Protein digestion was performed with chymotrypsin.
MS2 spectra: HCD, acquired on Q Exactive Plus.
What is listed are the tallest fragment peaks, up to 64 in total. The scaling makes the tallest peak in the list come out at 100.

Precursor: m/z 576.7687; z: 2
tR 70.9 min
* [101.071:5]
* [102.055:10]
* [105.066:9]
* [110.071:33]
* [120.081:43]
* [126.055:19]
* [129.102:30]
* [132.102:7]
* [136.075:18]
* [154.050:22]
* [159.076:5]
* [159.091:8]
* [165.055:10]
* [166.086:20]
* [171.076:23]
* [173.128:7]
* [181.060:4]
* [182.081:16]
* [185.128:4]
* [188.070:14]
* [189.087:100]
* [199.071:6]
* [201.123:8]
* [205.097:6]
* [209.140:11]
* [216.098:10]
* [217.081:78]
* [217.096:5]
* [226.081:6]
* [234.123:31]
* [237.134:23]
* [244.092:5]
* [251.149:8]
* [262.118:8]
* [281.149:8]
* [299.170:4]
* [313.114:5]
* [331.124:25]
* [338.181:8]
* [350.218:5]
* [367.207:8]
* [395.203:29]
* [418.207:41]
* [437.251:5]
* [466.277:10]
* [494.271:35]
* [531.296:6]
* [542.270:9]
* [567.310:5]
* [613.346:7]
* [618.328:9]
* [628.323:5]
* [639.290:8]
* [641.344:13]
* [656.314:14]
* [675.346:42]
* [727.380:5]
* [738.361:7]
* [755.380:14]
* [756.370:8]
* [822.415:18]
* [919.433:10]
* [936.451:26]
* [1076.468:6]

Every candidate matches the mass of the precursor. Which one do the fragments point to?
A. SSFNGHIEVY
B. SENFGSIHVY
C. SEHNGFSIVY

Selected: B, SENFGSIHVY.

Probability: 99%
Marked peaks: a2 (189.087) | b2 (217.081) | imm. F (120.081) | y6 (675.346) | y3 (418.207) | imm. H (110.071) | internal-NF-CO (234.123) | internal-GSIH (395.203) | y8 (936.451) | b3 (331.124) | internal-HV (237.134) | imm. Y (136.075) | y7 (822.415) | y1 (182.081) | internal-HV-CO (209.140) | internal-EN-CO (216.098) | y8-NH3 (919.433) | imm. E (102.055) | y5 (618.328) | internal-IH (251.149) | y2 (281.149) | internal-NF (262.118) | y6²⁺ (338.181) | internal-SI (201.123) | internal-SI-CO (173.128) | b2-H2O (199.071) | internal-FG (205.097) | y4 (531.296) | internal-EN-H2O (226.081) | internal-SIHV (437.251) | internal-IHV (350.218) | internal-EN (244.092) | b3-H2O (313.114)